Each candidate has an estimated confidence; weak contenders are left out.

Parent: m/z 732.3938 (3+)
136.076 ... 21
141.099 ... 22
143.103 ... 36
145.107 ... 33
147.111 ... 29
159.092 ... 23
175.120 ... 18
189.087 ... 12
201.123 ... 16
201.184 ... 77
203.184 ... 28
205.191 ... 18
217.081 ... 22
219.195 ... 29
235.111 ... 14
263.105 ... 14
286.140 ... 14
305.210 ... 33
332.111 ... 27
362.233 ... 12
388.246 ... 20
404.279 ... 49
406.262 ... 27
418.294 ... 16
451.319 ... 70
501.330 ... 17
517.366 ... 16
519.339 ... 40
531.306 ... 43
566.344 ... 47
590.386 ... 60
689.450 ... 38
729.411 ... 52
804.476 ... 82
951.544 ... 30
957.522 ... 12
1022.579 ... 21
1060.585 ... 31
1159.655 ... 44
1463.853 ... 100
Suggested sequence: (+304.21)-TIAVDFASEDIYDK(+304.21), probability 99%
Modified residues: an iTRAQ 8-plex tag on the N-terminus and an iTRAQ 8-plex tag on K14; Molecular formula: C85[13C]14H155N21[15N]2O32; Calculated monoisotopic mass: 2194.1619 Da; Error: -1.1 ppm; Backbone bonds with an ion: 11 of 13; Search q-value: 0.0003; Protein's organism: Homo sapiens
Peaks accounted for:
451.319  y1
566.344  y2
729.411  y3
957.522  y5
406.262  b1
519.339  b2
590.386  b3
689.450  b4
804.476  b5
951.544  b6
1022.579  b7
501.330  b2-H2O
286.140  internal AVD
332.111  internal SED
136.076  imm(Y)
305.210  tag ion

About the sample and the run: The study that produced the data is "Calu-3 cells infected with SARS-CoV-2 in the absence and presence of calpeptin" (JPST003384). The sample is from Homo sapiens. Conditions of this sample: strain: Calu-3; material: cells. The protease used was trypsin. Spectra were acquired on TripleTOF 5600.